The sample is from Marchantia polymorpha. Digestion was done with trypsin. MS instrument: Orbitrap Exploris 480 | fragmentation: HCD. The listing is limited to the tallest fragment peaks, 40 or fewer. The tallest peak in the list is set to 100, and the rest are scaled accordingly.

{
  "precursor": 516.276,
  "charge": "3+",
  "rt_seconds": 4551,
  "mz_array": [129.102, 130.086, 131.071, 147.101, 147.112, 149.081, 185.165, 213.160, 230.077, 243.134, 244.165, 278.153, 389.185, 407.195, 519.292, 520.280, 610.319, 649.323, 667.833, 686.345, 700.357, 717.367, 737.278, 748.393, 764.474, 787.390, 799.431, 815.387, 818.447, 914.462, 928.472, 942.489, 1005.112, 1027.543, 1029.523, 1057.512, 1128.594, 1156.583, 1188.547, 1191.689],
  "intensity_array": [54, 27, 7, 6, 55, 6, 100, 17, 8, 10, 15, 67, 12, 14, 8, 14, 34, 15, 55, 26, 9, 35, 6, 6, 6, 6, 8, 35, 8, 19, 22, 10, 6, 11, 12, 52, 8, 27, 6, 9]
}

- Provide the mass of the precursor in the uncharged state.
  Multiplying (m/z − 1.00728) by 3 gives a neutral mass of 1545.806 Da.

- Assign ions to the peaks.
  147.112,y1
278.153,y2
407.195,y3
520.280,y4
649.323,y5
748.393,y6
610.319,y10^2
667.833,y11^2
717.367,y12^2
213.160,b2
686.345,b6
799.431,b7
1027.543,b9
129.102,y1-H2O
130.086,y1-NH3
389.185,y3-H2O
185.165,a2
243.134,int EL

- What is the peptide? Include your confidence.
  LVDSRDIVELEMK
Confidence in the match: high

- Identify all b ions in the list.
  b2, b6, b7 and b9.

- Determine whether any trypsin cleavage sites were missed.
  n = 1; after R5.

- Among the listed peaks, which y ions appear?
  y1, y2, y3, y4, y5, y6, y10, y11 and y12.